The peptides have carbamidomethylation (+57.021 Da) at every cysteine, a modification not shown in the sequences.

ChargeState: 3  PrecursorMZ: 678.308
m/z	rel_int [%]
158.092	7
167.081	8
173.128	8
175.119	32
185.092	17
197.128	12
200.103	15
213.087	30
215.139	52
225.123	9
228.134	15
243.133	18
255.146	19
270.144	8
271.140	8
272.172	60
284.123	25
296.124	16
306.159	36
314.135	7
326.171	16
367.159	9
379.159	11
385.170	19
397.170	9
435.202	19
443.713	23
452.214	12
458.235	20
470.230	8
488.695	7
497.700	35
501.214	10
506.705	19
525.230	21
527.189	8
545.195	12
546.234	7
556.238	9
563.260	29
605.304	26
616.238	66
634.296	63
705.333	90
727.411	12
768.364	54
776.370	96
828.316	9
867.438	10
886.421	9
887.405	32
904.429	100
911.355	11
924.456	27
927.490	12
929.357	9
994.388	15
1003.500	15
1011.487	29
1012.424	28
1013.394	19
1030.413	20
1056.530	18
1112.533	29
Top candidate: DPATCAPDTTVQAAAQEMR - 0.99
Mods: only the fixed ones
Elemental formula: C81H133N25O32S2
Matched intensity: 57%
Bonds covered: 15 of 18
Source protein: Nucleotidyltransferase/CBS/cyclic nucleotide-binding domain protein (SPO1809, Q5LSF9)
Residues: 151-169
Taxon: Ruegeria pomeroyi
Measured neutral mass: 2031.902 Da
Stretches of unproven order: D1-P2, C5-A6, P7-D8
Peak assignments: {"y1 +R": 175.119, "y2 +M": 306.159, "y3 +E": 435.202, "y4 +Q": 563.260, "y5 +A": 634.296, "y6 +A": 705.333, "y7 +A": 776.370, "y8 +Q": 904.429, "y9 +V": 1003.500, "b2 +DP": 213.087, "b3 +A": 284.123, "b4 +T": 385.170, "b6 +CA": 616.238, "b8 +PD": 828.316, "b9 +T": 929.357, "b10 +T": 1030.413, "y1-NH3": 158.092, "y4-NH3": 546.234, "y8-H2O": 886.421, "y8-NH3": 887.405, "y8-H2O++": 443.713, "b4-H2O": 367.159, "b5-H2O": 527.189, "b9-H2O": 911.355, "a2": 185.092, "int. QA": 200.103, "int. VQ": 228.134, "int. PAT": 270.144, "int. QAA": 271.140, "int. PDT-H2O": 296.124, "int. PDT": 314.135, "int. PATCA": 501.214}
Probably mixed in: ELTSGVYFGEPR (2+, m/z 677.83): b2 243.133, y2 272.172, y4 458.235, y5 605.304, y6 768.364, y7 867.438, y8 924.456, y9 1011.487, y10 1112.533

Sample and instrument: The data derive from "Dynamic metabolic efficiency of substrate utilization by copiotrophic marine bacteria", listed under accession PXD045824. Organisms in this study: Alteromonas macleodii and Ruegeria pomeroyi DSS-3. Sample conditions: strain: DSS-3; material: cells; medium: acetate. Cleaved with trypsin. The instrument used was Orbitrap Fusion.